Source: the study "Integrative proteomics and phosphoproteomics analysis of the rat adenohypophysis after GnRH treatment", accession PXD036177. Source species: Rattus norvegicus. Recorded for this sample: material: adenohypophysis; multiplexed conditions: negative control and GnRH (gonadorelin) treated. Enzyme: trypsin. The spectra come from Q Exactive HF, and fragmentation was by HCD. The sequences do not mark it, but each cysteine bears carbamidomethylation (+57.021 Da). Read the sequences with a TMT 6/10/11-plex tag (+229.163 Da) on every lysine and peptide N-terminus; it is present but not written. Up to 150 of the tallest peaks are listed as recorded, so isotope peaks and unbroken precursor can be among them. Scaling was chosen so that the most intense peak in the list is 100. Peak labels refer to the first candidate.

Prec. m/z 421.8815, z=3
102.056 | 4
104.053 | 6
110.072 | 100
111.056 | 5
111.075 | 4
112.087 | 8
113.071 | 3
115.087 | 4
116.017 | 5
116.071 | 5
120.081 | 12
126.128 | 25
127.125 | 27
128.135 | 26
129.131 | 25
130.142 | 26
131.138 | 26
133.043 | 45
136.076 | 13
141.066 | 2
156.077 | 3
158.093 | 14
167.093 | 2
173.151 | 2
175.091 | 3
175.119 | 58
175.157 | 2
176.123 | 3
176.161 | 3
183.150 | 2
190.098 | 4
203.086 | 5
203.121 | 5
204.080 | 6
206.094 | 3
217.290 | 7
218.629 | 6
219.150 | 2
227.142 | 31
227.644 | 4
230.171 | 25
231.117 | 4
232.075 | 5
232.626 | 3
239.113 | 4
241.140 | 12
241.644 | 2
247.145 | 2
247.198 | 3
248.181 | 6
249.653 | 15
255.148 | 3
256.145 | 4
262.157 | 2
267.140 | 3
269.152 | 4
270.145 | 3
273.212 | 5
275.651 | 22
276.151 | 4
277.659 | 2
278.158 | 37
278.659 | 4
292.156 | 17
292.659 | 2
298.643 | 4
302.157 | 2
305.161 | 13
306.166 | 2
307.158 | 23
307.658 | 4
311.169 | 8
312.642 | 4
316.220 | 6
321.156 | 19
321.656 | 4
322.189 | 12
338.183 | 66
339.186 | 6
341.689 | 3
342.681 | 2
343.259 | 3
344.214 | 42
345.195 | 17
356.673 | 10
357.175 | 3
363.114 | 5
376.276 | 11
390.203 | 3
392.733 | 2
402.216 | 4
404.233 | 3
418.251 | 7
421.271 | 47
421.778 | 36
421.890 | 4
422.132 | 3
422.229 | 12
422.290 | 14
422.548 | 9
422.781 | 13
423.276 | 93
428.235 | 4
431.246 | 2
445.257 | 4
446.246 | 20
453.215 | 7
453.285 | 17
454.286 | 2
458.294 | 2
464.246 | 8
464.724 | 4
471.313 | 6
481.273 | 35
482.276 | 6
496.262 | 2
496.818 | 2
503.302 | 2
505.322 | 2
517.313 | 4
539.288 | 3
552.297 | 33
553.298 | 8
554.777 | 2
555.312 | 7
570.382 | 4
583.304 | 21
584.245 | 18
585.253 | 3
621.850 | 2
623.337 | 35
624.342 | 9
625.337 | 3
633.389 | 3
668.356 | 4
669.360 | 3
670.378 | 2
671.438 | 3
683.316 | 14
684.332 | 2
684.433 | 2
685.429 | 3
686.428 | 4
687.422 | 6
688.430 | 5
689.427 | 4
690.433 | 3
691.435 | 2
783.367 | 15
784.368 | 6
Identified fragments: 175.119 = y1 | 322.189 = y2 | 552.297 = y4 | 623.337 = y5 | 783.367 = y6 | 344.214 = b1 | 481.273 = b2 | 241.140 = b2²⁺ | 321.156 = b3²⁺ | 356.673 = b4²⁺ | 158.093 = y1-NH3 | 305.161 = y2-NH3 | 404.233 = y3-NH3 | 464.246 = b2-NH3 | 232.626 = b2-NH3²⁺ | 312.642 = b3-NH3²⁺ | 316.220 = a1 | 175.091 = int. AM-CO | 203.086 = int. AM | 203.121 = int. MV-CO | 204.080 = int. CA-CO | 219.150 = int. VF-CO | 231.117 = int. MV | 232.075 = int. CA | 247.145 = int. VF | 363.114 = int. CAM | 104.053 = M immonium | 110.072 = H immonium | 112.087 = R-NH3 immonium | 120.081 = F immonium | 133.043 = C(cam) immonium | 230.171 = cleaved tag | 126.128 = reporter ion | 127.125 = reporter ion | 128.135 = reporter ion | 129.131 = reporter ion | 130.142 = reporter ion | 131.138 = reporter ion | 111.075 = H immonium isotope | 176.123 = y1 isotope | 241.644 = b2²⁺ isotope | 306.166 = y2-NH3 isotope | 321.656 = b3²⁺ isotope | 357.175 = b4²⁺ isotope | 482.276 = b2 isotope | 553.298 = y4 isotope | 624.342 = y5 isotope | 784.368 = y6 isotope
Possible identities:
1. NHCAMVFR	0.99
Mods: only the fixed ones
Bond coverage: 6 of 7
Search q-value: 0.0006
Protein: Anaphase-promoting complex subunit 5 (Anapc5, A1L1K3)
Protein positions: 703-710
Observed mass: 1262.623 Da